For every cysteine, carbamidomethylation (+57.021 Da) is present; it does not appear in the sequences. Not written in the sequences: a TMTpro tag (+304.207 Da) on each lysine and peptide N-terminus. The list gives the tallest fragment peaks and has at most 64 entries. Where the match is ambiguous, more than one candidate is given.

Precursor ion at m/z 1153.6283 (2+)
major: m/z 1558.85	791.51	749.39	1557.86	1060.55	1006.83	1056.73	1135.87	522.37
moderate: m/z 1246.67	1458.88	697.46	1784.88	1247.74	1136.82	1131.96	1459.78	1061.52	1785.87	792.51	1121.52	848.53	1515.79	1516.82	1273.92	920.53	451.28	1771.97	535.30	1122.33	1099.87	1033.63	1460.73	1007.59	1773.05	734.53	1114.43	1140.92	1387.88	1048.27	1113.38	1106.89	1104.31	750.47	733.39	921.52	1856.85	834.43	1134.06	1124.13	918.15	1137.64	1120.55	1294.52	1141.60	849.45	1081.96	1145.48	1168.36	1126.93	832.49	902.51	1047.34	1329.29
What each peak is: none
Matches: none found
Precursor neutral mass: 2305.242 Da

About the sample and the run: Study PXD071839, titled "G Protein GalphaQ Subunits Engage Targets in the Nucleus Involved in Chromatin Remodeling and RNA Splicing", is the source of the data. Sample: Homo sapiens. Experimental condition: strain: HEK293A; material: cells; extract: streptavidin pulldown of biotinylated proteins; multiplexed conditions: Galphaq(Q209L)-TurboID, Galphaq(wild type)-TurboID, TurboID-CaaX control. The peptides result from digestion with trypsin. The fragmentation method was CID, and the measurements were made on Orbitrap Fusion. The fragment scans are low resolution (about ±0.5 m/z).